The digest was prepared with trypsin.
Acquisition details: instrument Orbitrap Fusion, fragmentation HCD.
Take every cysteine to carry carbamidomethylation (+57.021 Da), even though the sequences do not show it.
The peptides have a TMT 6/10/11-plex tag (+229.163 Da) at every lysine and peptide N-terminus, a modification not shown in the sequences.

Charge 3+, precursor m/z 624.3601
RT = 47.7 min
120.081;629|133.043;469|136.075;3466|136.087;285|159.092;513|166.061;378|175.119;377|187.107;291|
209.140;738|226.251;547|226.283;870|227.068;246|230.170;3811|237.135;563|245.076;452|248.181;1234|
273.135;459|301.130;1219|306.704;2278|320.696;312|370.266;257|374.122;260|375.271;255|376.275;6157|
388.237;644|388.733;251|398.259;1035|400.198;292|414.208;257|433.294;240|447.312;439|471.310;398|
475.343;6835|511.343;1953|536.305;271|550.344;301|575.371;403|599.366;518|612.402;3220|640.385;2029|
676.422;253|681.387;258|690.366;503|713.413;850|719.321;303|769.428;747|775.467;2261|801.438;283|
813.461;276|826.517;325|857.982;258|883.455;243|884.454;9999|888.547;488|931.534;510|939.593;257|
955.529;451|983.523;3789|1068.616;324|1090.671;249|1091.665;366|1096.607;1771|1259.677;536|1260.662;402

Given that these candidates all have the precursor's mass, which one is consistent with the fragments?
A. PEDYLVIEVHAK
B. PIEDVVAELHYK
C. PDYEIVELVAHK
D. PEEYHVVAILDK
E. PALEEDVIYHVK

E, sequence PALEEDVIYHVK.

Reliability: 99%
Explained peaks: 136.075: immonium Y | 209.140: int HV-CO | 227.068: int ED-H2O | 230.170: whole tag | 237.135: int HV | 245.076: int ED | 273.135: int YH-CO | 301.130: int YH | 306.704: y3++ | 370.266: a2 | 376.275: y1 | 388.237: y4++ | 398.259: b2 | 400.198: int YHV | 475.343: y2 | 511.343: b3 | 612.402: y3 | 640.385: b4 | 769.428: b5 | 775.467: y4 | 884.454: b6 | 888.547: y5 | 955.529: a7 | 983.523: b7 | 1068.616: a8 | 1096.607: b8 | 1259.677: b9